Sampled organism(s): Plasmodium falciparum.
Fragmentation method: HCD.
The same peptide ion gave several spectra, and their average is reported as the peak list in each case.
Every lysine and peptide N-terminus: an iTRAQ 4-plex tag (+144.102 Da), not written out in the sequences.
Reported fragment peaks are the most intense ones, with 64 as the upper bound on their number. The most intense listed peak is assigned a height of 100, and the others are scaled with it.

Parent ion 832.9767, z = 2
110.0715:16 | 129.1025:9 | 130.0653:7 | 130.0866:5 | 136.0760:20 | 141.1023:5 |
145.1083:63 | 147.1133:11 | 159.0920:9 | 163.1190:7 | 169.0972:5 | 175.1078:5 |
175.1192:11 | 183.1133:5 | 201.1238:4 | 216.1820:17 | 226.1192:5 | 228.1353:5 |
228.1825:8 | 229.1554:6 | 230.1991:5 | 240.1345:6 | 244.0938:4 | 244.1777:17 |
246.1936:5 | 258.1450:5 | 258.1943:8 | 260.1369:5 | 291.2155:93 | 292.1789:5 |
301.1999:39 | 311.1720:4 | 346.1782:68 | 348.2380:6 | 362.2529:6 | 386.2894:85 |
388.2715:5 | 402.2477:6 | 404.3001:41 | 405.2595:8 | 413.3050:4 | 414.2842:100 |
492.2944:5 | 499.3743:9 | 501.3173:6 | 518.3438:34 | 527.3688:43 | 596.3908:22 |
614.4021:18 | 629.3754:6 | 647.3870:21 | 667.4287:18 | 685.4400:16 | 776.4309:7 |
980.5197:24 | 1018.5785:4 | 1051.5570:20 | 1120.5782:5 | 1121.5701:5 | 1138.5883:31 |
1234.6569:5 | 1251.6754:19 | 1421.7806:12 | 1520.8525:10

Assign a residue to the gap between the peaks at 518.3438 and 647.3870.
The match is glutamate (E): gap 129.0432, residue mass 129.0426.

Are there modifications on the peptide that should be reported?
No modifications to list.

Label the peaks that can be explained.
ion	m/z
tag ion	145.11
int(LS-18)	183.11
int(LS)	201.12
a1	216.18
int(NL)	228.14
int(EN)	244.09
b1	244.18
y1	291.22
b2	301.20
a3	386.29
y2	404.30
b3	414.28
a4	499.37
y3-17	501.32
y3	518.34
b4	527.37
b5-18	596.39
b5	614.40
y4-18	629.38
y4	647.39
b6-18	667.43
b6	685.44
y5	776.43
y7	980.52
b9	1018.58
y8	1051.56
y9-18	1120.58
y9-17	1121.57
y9	1138.59
y10-17	1234.66
y10	1251.68
y12	1421.78

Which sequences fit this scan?
VGILSAFGEENLK
Confidence: very high

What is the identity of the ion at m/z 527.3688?
The peak at m/z 527.3688 is b4: the first 4 residues (VGIL), charge 1+.

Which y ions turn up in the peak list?
y1, y2, y3, y4, y5, y7, y8, y9, y10 and y12.

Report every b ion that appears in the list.
b1, b2, b3, b4, b5, b6 and b9.